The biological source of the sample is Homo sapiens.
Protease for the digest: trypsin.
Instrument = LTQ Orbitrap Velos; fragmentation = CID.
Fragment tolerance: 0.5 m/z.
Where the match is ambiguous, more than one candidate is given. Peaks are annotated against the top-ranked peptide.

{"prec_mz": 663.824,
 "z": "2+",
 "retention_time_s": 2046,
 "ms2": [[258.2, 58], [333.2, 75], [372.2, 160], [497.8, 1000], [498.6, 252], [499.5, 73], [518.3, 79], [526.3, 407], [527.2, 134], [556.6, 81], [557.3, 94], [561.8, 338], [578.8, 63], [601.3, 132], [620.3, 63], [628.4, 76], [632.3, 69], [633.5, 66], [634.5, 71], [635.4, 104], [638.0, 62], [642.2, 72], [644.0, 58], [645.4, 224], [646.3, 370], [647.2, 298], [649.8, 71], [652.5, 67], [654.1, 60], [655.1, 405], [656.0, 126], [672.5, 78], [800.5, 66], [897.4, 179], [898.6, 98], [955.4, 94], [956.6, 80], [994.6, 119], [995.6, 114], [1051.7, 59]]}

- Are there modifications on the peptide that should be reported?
  No reportable modification.

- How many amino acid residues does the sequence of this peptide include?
  Its length is 15 residues.

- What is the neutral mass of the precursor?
  Neutral mass: 1325.633 Da; formula: (m/z − 1.00728) × 2.

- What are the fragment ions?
    497.8 y11^2
  526.3 y12^2
  655.1 precursor-H2O^2
  561.8 y13^2
  897.4 y10
  372.2 y4
  994.6 y11
  635.4 y14^2
  898.6 y10 isotope
  955.4 b11
  557.3 y6
  672.5 y7
  333.2 b4
  800.5 y9
  1051.7 y12

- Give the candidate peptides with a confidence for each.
  GFAGPPGADGQPGAK
Chance of being right: 99%